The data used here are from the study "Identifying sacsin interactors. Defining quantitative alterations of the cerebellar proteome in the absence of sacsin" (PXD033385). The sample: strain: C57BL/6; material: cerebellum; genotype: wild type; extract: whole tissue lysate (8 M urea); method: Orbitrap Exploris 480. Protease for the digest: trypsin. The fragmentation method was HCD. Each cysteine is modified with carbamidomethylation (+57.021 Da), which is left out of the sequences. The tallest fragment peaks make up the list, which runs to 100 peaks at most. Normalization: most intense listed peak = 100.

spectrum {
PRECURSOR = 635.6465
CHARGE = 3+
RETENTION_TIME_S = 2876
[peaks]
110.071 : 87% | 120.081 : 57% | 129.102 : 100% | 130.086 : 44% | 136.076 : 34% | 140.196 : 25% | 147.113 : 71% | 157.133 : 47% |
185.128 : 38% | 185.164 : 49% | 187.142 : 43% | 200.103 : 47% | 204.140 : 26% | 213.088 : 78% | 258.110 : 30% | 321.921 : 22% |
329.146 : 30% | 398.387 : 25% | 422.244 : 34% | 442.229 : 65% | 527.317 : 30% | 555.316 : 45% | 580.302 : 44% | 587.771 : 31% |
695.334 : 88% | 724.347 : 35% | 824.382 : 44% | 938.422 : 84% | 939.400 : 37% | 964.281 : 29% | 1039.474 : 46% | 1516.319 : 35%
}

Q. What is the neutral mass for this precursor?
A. 1903.918 Da, from (m/z − 1.00728) × 3.

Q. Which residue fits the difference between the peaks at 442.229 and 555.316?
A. The two peaks differ by 113.087; this matches leucine or isoleucine (L/I), residue mass 113.084.

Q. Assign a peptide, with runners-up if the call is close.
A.
  LAQELPDVTNEDSAFQK (secure, 99%)

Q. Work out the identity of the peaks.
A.
  147.113 y1+ +K
  422.244 y3+ +FQ
  580.302 y5+ +SA
  695.334 y6+ +D
  824.382 y7+ +E
  938.422 y8+ +N
  1039.474 y9+ +T
  185.128 b2+ +LA
  442.229 b4+ +QE
  555.316 b5+ +L
  129.102 y1-H2O+
  130.086 y1-NH3+
  157.133 a2+
  527.317 a5+
  200.103 internal AQ
  213.088 internal PD
  258.110 internal QE
  329.146 internal AQE
  120.081 immonium F